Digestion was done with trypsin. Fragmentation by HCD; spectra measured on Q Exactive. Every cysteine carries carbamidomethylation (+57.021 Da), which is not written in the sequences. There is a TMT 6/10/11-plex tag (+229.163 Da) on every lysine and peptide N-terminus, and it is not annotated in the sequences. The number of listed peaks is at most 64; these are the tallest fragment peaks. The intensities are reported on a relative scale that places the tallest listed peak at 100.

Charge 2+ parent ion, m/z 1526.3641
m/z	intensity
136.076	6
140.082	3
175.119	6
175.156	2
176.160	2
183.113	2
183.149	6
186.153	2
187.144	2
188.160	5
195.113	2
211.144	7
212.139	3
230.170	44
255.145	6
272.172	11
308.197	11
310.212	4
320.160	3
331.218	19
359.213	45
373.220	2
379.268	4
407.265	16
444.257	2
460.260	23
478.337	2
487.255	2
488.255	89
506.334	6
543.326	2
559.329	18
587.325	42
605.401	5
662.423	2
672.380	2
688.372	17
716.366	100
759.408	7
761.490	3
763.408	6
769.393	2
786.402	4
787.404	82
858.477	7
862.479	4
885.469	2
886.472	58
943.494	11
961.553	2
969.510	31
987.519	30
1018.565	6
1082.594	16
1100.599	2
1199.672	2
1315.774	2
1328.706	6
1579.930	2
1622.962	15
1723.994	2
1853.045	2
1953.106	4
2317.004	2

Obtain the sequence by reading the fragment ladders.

The precursor, m/z 1526.3641 with charge state 2+, has neutral mass 3050.714 Da.

From a start of water plus a proton (19.018), the y ions read from the C-terminal end:
y1 175.119: +156.101 = R
y2 272.172: +97.053 = P
y3 373.220: +101.048 = T
y4 444.257: +71.037 = A
y5 543.326: +99.069 = V
y7 763.408: +220.082 = a gap that could be G + Y
y8 862.479: +99.071 = V
y9 961.553: +99.074 = V
y10 1018.565: +57.012 = G
y 1315.774: +297.209 = a gap that this step does not resolve
y 1622.962: +307.188 = a gap that this step does not resolve
y 1853.045: +230.083 = a gap that could be E + T
From the final y ion to the full peptide (MH+): 1198.68 = a gap that this step does not resolve

b series, read from the N-terminus, beginning at a proton (1.007):
b1 359.213: +358.206 = E with the terminal +229.16
b2 488.255: +129.042 = E
b3 587.325: +99.070 = V
b4 716.366: +129.041 = E
b5 787.404: +71.038 = A
b6 886.472: +99.068 = V
b7 987.519: +101.047 = T
b8 1100.599: +113.080 = L/I
b9 1199.672: +99.073 = V
b10 1328.706: +129.034 = E

From b 1328.706, y 1622.962 and the neutral mass: 101.06 = T

Reading, N- to C-terminus: EEVEAVTLVET[307.188][297.209]GVV[220.082]VATPR (unresolved stretches are given as masses). Leu and Ile weigh the same, so both are written L.

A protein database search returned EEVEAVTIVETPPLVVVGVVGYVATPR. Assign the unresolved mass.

PPL accounts for the 307.188 gap (calc. 307.190).
VVV accounts for the 297.209 gap (calc. 297.205).
GY accounts for the 220.082 gap (calc. 220.085).
Calculated mass 3050.711 Da; observed 3050.714 Da.

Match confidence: 0.99
Assignments: {"y1": 175.119, "y2": 272.172, "y3": 373.220, "y4": 444.257, "y5": 543.326, "y7": 763.408, "y8": 862.479, "y9": 961.553, "y10": 1018.565, "y13": 1315.774, "y16": 1622.962, "y18": 1853.045, "b1": 359.213, "b2": 488.255, "b3": 587.325, "b4": 716.366, "b5": 787.404, "b6": 886.472, "b7": 987.519, "b8": 1100.599, "b9": 1199.672, "b10": 1328.706, "y2-NH3": 255.145, "y6-H2O": 688.372, "b5-H2O": 769.393, "b7-H2O": 969.510, "b8-H2O": 1082.594, "a1": 331.218, "a2": 460.260, "a3": 559.329, "a5": 759.408, "a6": 858.477, "int(PL-CO)": 183.149, "int(PP)": 195.113, "int(PL)": 211.144, "int(PPL)": 308.197, "int(PLV)": 310.212, "int(VGY)": 320.160, "int(PPLV)": 407.265, "int(PPLVV)": 506.334, "int(PPLVVV)": 605.401, "Imm-Y": 136.076, "tag ion": 230.170}